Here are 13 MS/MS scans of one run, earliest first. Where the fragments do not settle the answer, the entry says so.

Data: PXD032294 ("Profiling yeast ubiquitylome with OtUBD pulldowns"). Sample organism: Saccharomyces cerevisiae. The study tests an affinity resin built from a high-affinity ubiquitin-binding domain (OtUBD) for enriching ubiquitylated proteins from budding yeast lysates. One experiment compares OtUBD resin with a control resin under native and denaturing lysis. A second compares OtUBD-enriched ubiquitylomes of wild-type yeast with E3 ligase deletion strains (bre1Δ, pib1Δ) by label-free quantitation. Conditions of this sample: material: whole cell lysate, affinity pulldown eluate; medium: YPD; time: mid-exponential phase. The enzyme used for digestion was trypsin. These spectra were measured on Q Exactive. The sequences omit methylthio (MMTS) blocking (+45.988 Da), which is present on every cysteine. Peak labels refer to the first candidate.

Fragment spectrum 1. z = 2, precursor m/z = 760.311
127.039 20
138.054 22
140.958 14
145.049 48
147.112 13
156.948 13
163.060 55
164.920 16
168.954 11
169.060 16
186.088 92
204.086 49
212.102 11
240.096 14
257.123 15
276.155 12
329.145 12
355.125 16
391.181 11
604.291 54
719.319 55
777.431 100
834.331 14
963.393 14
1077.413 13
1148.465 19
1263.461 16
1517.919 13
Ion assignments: 147.112 is y1, 276.155 is y2, 391.181 is y3, 604.291 is y5, 719.319 is y6, 963.393 is y8, 1148.465 is y10, 186.088 is b2, 257.123 is b3, 169.060 is b2-NH3, 240.096 is b3-NH3, 355.125 is b4-NH3, 329.145 is N[Deamidated]NV internal
First choice: ANADANEDN[Deamidated]NVDEK
Posterior probability: 90%
Not ruled out: ANADANEDNN[Deamidated]VDEK [10%]
Modified residues: deamidation on N9; Cleavages seen: 9 of 13

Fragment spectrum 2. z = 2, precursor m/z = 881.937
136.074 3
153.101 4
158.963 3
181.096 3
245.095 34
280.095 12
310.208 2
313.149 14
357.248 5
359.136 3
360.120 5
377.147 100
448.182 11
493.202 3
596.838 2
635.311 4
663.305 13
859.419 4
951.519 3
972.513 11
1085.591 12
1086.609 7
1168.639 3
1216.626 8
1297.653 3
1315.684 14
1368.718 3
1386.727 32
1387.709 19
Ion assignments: 280.095 is y2, 377.147 is y3, 448.182 is y4, 663.305 is b6, 859.419 is b8, 972.513 is b9, 1085.591 is b10, 1315.684 is b12, 1386.727 is b13, 313.149 is y3-CH4SO, 359.136 is y3-H2O, 360.120 is y3-NH3, 153.101 is b2-H2O, 1168.639 is b11-H2O, 1368.718 is b13-H2O, 635.311 is a6, 245.095 is PM[Oxidation] internal, 493.202 is PEEH internal
First choice: VAPEEHPVLLTEAPM[Oxidation]N
Posterior probability: 90%
Not ruled out: n/a
Modified residues: oxidation on M15; Cleavages seen: 7 of 15

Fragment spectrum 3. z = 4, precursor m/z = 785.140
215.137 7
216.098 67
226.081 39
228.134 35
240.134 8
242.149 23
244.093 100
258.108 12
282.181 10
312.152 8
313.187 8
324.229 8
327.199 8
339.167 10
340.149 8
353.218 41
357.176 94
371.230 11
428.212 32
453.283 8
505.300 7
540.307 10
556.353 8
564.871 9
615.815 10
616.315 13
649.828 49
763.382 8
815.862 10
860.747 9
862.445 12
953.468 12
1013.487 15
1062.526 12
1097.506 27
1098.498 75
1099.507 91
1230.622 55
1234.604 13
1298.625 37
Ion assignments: 505.300 is y4, 763.382 is y6, 862.445 is y7, 1062.526 is y9, 1230.622 is y11, 615.815 is y11^2, 1234.604 is y21^2, 1298.625 is y22^2, 244.093 is b2, 357.176 is b3, 428.212 is b4, 226.081 is b2-H2O, 339.167 is b3-H2O, 340.149 is b3-NH3, 216.098 is a2, 240.134 is PAA internal, 242.149 is IQ internal, 258.108 is QE internal, 313.187 is AIQ internal, 616.315 is y11^2 M+1
First choice: NELAIQEAM[Oxidation]ELYNKDKPAAEVEETKEK at M+1
Posterior probability: 90%
Not ruled out: n/a
Modified residues: oxidation on M9; Cleavages seen: 10 of 26

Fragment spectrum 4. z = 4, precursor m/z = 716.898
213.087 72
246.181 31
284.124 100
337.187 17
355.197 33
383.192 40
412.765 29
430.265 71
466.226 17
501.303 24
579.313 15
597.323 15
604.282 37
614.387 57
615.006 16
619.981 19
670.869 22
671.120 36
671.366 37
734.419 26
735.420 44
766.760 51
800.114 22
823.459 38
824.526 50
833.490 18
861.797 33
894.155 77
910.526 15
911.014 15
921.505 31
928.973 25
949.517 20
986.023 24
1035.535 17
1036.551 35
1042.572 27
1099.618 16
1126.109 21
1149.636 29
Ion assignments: 246.181 is y2, 430.265 is y4, 501.303 is y5, 614.387 is y6, 824.526 is y8, 412.765 is y8^2, 1126.109 is b21^2, 949.517 is y17-NH3^2, 284.124 is PDA internal, 337.187 is EPK-H2O internal, 355.197 is EPK internal, 383.192 is PDAV internal, 597.323 is PDAVTI internal
First choice: TGPKALPDAVTIIEPKEEEPILAPSVK plus a sodium ion in place of a proton (+21.982 Da), site not determined
Posterior probability: 40%
Not ruled out: other [60%]

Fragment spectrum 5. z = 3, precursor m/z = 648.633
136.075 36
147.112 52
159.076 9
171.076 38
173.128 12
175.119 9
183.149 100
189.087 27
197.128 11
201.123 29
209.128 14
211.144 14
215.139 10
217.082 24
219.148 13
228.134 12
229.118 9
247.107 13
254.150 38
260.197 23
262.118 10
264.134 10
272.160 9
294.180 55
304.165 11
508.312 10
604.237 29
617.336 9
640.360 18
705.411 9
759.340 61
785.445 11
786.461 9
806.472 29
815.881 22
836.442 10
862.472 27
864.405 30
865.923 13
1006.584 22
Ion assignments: 147.112 is y1, 294.180 is y2, 508.312 is y4, 759.340 is y13^2, 815.881 is y14^2, 864.405 is y15^2, 217.082 is b2, 189.087 is a2
First choice: TDPIGDEEQSINDTIFK plus a sodium ion in place of a proton (+21.982 Da), site not determined
Posterior probability: 40%
Not ruled out: other [60%]

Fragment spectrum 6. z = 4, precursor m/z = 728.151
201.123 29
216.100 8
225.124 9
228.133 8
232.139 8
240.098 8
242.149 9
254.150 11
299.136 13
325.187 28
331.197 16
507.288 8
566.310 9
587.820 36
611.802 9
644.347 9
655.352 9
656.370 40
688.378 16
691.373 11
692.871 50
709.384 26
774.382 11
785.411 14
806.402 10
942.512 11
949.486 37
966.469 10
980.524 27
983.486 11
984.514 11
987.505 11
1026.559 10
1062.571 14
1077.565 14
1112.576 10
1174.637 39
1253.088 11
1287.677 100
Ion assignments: 566.310 is y5, 980.524 is y9, 1077.565 is y10, 1174.637 is y11, 587.820 is y11^2, 1062.571 is y20^2, 242.149 is b2, 785.411 is b7, 1026.559 is b9, 225.124 is b2-NH3, 325.187 is b3-H2O
First choice: LQTVSQQIQPPLNVSTPPPGIFGPQHK at M+1
Posterior probability: 90%
Not ruled out: n/a
Modified residues: none; Cleavages seen: 7 of 26

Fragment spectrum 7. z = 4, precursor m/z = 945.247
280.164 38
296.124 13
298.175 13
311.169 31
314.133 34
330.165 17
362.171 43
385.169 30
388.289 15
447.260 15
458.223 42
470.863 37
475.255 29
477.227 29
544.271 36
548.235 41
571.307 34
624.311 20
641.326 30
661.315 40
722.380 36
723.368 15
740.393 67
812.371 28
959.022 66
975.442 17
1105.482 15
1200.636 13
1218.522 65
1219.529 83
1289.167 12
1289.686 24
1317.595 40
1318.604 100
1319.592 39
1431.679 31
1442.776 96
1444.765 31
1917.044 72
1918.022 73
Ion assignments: 388.289 is y3, 1442.776 is y13, 1917.044 is y17, 959.022 is y17^2, 1289.167 is y23^2, 544.271 is b5, 641.326 is b6, 740.393 is b7, 1200.636 is b11, 311.169 is b3-H2O, 624.311 is b6-NH3, 722.380 is b7-H2O, 723.368 is b7-NH3, 280.164 is PVT-H2O internal, 296.124 is PTD-H2O internal, 298.175 is PVT internal, 314.133 is PTD internal, 362.171 is TYP internal, 385.169 is PTDA internal, 458.223 is DDKV internal, 475.255 is YIPT internal, 548.235 is PTDAY internal, 661.315 is PTDAYI internal
First choice: VTQTNPVPVTYPTDAYIPTYLPDDKVSNLADLKK at M+1
Posterior probability: 60%
Not ruled out: other [40%]

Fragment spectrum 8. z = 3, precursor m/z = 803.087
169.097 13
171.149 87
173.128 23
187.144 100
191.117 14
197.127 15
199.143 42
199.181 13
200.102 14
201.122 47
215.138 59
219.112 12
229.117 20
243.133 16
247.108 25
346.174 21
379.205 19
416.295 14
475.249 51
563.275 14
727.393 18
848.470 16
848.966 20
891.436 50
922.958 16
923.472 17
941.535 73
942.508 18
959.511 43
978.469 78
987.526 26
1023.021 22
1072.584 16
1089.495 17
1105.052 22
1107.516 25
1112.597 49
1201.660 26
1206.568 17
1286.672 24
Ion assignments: 416.295 is y3, 1072.584 is y9, 1286.672 is y11, 848.470 is y15^2, 922.958 is y16^2, 1023.021 is y18^2, 199.143 is b2, 171.149 is a2, 848.966 is y15^2 M+1
First choice: VVYTVCPALKDVIQANDDRLK at M+1
Posterior probability: 90%
Not ruled out: n/a
Modified residues: only the fixed ones; Cleavages seen: 7 of 20

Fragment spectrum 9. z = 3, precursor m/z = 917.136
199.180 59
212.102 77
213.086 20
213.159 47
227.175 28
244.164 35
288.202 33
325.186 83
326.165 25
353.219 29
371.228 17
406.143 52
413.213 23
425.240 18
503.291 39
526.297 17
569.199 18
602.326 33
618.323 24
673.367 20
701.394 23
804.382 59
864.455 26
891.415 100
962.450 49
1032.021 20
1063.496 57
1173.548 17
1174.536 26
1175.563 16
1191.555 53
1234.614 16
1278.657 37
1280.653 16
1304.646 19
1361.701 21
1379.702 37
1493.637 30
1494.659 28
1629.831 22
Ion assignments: 413.213 is y3, 526.297 is y4, 673.367 is y5, 1278.657 is y10, 1379.702 is y11, 227.175 is b2, 1361.701 is y11-H2O, 199.180 is a2
First choice: IIDQQTWFTHVTPYMTIFLHEK at M+1
Posterior probability: 90%
Not ruled out: n/a
Modified residues: none; Cleavages seen: 6 of 21

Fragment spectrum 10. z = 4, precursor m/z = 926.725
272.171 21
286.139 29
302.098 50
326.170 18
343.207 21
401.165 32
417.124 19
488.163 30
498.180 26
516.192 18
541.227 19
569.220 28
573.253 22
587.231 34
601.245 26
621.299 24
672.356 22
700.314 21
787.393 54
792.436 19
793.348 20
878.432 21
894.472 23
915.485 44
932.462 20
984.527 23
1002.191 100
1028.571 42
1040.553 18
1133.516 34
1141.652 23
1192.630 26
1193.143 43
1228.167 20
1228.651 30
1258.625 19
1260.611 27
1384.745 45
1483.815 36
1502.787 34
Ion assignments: 272.171 is y2, 343.207 is y3, 672.356 is y6, 787.393 is y7, 915.485 is y8, 1028.571 is y9, 1141.652 is y10, 1384.745 is y12, 1483.815 is y13, 1192.630 is y22^2, 1228.167 is y23^2, 1502.787 is y28^2, 1002.191 is y28^3, 286.139 is b3, 401.165 is b4, 516.192 is b5, 587.231 is b6, 700.314 is b7, 498.180 is b5-H2O, 569.220 is b6-H2O, 302.098 is GED internal, 326.170 is PEV internal, 417.124 is GEDD internal, 621.299 is PEVSHA internal
First choice: VGEDDAIPEVSHAGDVSTTLQVVNELLKDETVAPR
Posterior probability: 90%
Not ruled out: n/a
Modified residues: none; Cleavages seen: 16 of 34

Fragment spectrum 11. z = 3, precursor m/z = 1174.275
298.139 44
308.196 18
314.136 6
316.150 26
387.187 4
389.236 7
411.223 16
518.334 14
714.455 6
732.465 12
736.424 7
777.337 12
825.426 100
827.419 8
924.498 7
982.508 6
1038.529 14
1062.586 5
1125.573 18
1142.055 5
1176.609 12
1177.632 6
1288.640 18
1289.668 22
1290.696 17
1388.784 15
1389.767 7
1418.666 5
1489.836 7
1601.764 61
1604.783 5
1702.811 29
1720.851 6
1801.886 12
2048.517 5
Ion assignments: 825.426 is y6, 924.498 is y7, 1038.529 is y8, 1125.573 is y9, 1288.640 is y10, 1601.764 is y13, 1702.811 is y14, 1801.886 is y15, 316.150 is b3, 736.424 is b7, 298.139 is b3-H2O, 411.223 is b4-H2O, 308.196 is LPP internal, 314.136 is PSE internal, 518.334 is PPLPI internal
First choice: DLSLPPLPITISQDNIVTPSEYSNVPYQYVR at M+2
Posterior probability: 85%
Not ruled out: other [15%]
Modified residues: none; Cleavages seen: 10 of 30

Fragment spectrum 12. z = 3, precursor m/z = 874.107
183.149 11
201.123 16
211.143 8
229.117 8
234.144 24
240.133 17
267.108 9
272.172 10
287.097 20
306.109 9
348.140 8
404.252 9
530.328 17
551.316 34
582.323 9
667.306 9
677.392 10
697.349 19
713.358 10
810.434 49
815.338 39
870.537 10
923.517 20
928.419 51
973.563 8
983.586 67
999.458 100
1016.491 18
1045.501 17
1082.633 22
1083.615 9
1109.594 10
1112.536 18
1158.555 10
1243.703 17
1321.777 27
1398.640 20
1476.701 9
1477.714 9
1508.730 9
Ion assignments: 234.144 is y2, 404.252 is y4, 551.316 is y5, 815.338 is y7, 928.419 is y8, 999.458 is y9, 1112.536 is y10, 1398.640 is y13, 229.117 is b2, 697.349 is b6, 810.434 is b7, 923.517 is b8, 201.123 is a2, 287.097 is N[Deamidated]GN internal
First choice: DLKPENILLDAN[Deamidated]GNIALCDFGLSK
Posterior probability: 80%
Not ruled out: DLKPENILLDANGN[Deamidated]IALCDFGLSK [5%]

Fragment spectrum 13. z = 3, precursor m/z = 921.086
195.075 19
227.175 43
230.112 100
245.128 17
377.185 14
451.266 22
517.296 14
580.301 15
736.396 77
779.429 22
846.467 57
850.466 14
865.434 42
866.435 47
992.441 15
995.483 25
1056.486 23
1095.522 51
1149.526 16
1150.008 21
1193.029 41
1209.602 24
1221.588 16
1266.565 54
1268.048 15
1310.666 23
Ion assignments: 451.266 is y3, 580.301 is y4, 736.396 is y6, 865.434 is y7, 992.441 is y15^2, 1056.486 is y16^2, 1149.526 is y17^2, 1193.029 is y18^2, 1266.565 is y19^2, 230.112 is b2, 377.185 is b3
First choice: TQFSWQYYYYTLTEEGVEYLR + a sodium ion in place of a proton (+21.982 Da) (site open)
Posterior probability: 40%
Not ruled out: other [60%]